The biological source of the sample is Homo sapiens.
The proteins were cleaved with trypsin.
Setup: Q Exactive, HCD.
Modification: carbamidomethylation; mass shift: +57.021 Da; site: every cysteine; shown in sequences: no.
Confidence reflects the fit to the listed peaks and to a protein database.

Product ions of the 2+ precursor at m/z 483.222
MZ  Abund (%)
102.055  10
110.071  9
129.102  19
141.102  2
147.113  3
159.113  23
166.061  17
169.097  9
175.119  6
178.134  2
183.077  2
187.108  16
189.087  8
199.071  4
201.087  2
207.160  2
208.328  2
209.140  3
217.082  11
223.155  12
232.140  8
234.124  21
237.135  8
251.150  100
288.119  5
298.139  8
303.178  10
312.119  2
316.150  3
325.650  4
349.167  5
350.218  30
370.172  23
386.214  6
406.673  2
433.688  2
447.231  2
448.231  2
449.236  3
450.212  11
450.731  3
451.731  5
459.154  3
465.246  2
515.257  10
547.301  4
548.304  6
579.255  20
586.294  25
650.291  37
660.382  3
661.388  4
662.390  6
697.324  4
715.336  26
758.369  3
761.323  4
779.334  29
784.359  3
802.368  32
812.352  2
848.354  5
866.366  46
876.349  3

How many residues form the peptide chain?
Number of residues: 9.

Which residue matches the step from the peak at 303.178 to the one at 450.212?
Measured gap 147.034 versus residue mass 147.035: a match to methionine (M) with oxidation.

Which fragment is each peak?
175.119 y(1) +R, 232.140 y(2) +G, 303.178 y(3) +A, 450.212 y(4) +M[Oxidation], 579.255 y(5) +E, 650.291 y(6) +A, 325.650 y(6)²⁺, 779.334 y(7) +E, 866.366 y(8) +S, 433.688 y(8)²⁺, 187.108 b(2) +VS, 316.150 b(3) +E, 386.214 y(4)-CH4SO, 515.257 y(5)-CH4SO, 586.294 y(6)-CH4SO, 715.336 y(7)-CH4SO, 761.323 y(7)-H2O, 802.368 y(8)-CH4SO, 848.354 y(8)-H2O, 169.097 b(2)-H2O, 298.139 b(3)-H2O, 159.113 a(2), 288.119 int SEA, 102.055 immonium E

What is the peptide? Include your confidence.
VSEAEM[Oxidation]AGR (confidence 99%)

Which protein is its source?
Fibulin-2 (FBLN2, P98095), residues 577 to 585.

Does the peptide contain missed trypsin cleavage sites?
No.

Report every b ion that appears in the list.
b2 and b3.

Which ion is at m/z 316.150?
The ion at m/z 316.150 is b(3), corresponding to the first 3 residues (VSE), charge 1+.